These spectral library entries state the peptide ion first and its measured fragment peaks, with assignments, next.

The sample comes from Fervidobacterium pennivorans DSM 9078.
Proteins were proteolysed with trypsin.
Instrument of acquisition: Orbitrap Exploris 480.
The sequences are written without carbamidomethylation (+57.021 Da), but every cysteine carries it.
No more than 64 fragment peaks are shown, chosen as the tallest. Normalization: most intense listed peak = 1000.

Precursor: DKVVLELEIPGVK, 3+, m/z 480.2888
120.081|173,129.091|38,129.102|608 <y1-H2O>,130.050|36
130.086|69 <y1-NH3>,136.076|44,143.118|43,147.113|149 <y1>
155.082|126 <PG internal>,157.097|86 <GV internal>,157.134|65,175.119|32
183.150|42,186.124|130,197.128|98,199.144|42 <VV internal>
200.631|77 <y4++>,201.125|47,204.134|40,207.639|37
214.118|94,215.140|111 <LE-CO internal>,226.119|31 <b2-H2O>,226.156|61
226.541|330,226.572|125,229.118|38,230.114|40
243.135|164 <LE internal>,244.131|69 <b2>,246.181|52 <y2>,254.149|137 <PGV internal>
262.118|58,271.139|29,286.139|29,303.202|94 <y3>
325.185|54 <b3-H2O>,343.200|124 <b3>,347.207|39,355.165|29
355.231|34,400.255|1000 <y4>,442.269|193 <b4>,456.283|34
487.266|85,504.318|69,513.340|238 <y5>,527.354|44 <a5>
535.322|35,555.349|161 <b5>,585.331|36,600.352|47
624.369|56 <y6-H2O>,642.382|261 <y6>,666.378|31 <b6-H2O>,684.391|169 <b6>
755.467|158 <y7>,797.483|60 <b7>,841.534|30,866.490|31 <y8-H2O>
884.505|67 <y8>,926.520|37 <b8>,971.574|32,1069.654|46
Certainty: 0.99

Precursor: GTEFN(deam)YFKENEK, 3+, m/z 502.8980
120.081|730 <Imm-F>,129.103|1000 <y1-H2O>,130.087|243 <y1-NH3>,131.082|438 <a2>
136.076|933 <Imm-Y>,141.066|220 <b2-H2O>,147.113|378 <y1>,149.045|54
159.077|266 <b2>,175.120|811,185.165|115,201.124|168
203.103|75,213.161|87,215.140|109,216.135|99
226.560|103,227.103|67,231.116|162,233.164|76
234.146|56,240.135|56,242.113|63,249.125|224
251.103|95,258.145|67 <y2-H2O>,259.109|114,263.104|100 <FN(deam) internal>
270.110|55 <b3-H2O>,276.156|54 <y2>,281.050|54,286.188|77
291.167|310,299.063|160,299.136|71,303.217|56
361.198|60,373.225|66,374.133|97,390.242|79
415.039|91,468.293|63,479.239|141 <y7++>,485.322|228
486.307|332,501.231|74 <y4-H2O>,519.244|191 <y4>,536.752|155 <y8++>
610.288|143 <y9++>,647.338|240 <y5>,665.803|128 <y10-H2O++>,666.290|93 <y10-NH3++>
674.811|70 <y10++>,675.308|71 <y10++ iso1>,678.399|76,746.380|58
760.298|59,777.396|55,787.429|61,794.407|248 <y6>
892.457|57,931.542|61,957.474|121 <y7>,1072.496|144 <y8>
Certainty: 0.99